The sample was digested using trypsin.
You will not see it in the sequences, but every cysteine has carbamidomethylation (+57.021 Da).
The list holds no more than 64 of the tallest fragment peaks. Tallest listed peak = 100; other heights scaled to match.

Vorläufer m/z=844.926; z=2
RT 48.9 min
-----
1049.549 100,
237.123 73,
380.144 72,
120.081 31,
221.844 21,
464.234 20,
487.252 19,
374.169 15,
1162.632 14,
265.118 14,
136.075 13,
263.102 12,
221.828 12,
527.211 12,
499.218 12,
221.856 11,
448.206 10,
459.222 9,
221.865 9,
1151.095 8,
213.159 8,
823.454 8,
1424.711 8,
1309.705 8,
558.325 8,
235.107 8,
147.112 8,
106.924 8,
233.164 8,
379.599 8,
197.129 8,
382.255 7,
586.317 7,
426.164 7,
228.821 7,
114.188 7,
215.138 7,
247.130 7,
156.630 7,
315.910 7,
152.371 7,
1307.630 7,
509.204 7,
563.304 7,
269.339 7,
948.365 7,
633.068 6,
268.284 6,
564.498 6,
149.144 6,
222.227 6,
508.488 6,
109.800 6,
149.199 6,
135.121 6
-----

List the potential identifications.
TYN(deam)FLPEFLVSTQ(deam)K
Conf.: very strong, 99%

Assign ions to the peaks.
imm F (120.081) | imm Y (136.075) | y1 (147.112) | LV internal (213.159) | N(deam)F-28 internal (235.107) | a2 (237.123) | N(deam)F internal (263.102) | b2 (265.118) | PEF internal (374.169) | b3 (380.144) | YN(deam)F internal (426.164) | y4 (464.234) | FLPE internal (487.252) | a4 (499.218) | b4-18 (509.204) | b4 (527.211) | y5 (563.304) | PEFLV internal (586.317) | y7 (823.454) | y9 (1049.549) | y10 (1162.632) | y11 (1309.705)

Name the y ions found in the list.
y1, y4, y5, y7, y9, y10 and y11.

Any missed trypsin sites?
No.

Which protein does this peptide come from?
Leukocyte elastase inhibitor (SERPINB1, P30740), residues 97 to 110.

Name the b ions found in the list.
b2, b3 and b4.